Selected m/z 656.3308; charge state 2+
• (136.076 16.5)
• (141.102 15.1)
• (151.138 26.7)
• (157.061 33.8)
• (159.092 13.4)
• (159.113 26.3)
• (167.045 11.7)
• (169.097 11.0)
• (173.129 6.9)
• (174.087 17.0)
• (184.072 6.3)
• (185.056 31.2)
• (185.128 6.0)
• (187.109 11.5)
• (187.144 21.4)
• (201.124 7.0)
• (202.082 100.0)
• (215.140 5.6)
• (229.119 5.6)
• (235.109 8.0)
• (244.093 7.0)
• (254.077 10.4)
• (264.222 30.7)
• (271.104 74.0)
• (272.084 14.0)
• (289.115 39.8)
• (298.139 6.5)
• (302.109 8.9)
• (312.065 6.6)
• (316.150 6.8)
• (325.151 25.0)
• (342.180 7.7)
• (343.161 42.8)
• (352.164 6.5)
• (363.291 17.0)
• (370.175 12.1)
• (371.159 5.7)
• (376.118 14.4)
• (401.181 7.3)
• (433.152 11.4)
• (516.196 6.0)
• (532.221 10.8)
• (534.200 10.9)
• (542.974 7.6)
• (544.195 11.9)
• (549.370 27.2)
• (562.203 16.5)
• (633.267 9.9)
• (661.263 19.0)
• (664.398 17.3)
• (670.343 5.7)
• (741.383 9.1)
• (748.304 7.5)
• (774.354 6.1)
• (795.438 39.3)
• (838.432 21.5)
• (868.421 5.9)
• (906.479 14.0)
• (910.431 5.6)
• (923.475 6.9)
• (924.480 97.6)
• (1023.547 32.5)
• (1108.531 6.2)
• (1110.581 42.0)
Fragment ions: 151.14 [y(1)], 159.09 [W immonium], 159.11 [internal SV-CO], 169.10 [internal SV-H2O], 174.09 [a(2)], 184.07 [b(2)-H2O], 185.06 [b(2)-NH3], 187.11 [internal SV], 201.12 [internal VE-CO], 202.08 [b(2)], 229.12 [internal VE], 264.22 [y(2)], 271.10 [b(3)-H2O], 289.12 [b(3)], 298.14 [internal SVE-H2O], 316.15 [internal SVE], 363.29 [y(3)], 370.18 [b(4)-H2O], 371.16 [b(4)-NH3], 376.12 [internal EMD], 401.18 [internal DWV], 433.15 [internal MDW], 532.22 [internal MDWV], 549.37 [y(4)], 664.40 [y(5)], 795.44 [y(6)], 924.48 [y(7)], 1023.55 [y(8)], 1110.58 [y(9)]
Matches:
1. SNSVEMDWVLK[+4.0251]: 99%
Calculated monoisotopic mass: 1310.6478 Da
Share of listed intensity explained: 64%
Backbone bonds with an ion: 9 of 10
Neutral mass: 1310.647 Da

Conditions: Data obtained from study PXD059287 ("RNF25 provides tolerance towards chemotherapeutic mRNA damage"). The specimen is from Homo sapiens. Recorded for this sample: strain: HAP1; material: cells; dose: 5 µM; time: 4 hours; extract: diGly (ubiquitin remnant) peptide enrichment. The enzyme used for digestion was trypsin. Acquired on Q Exactive Plus with HCD.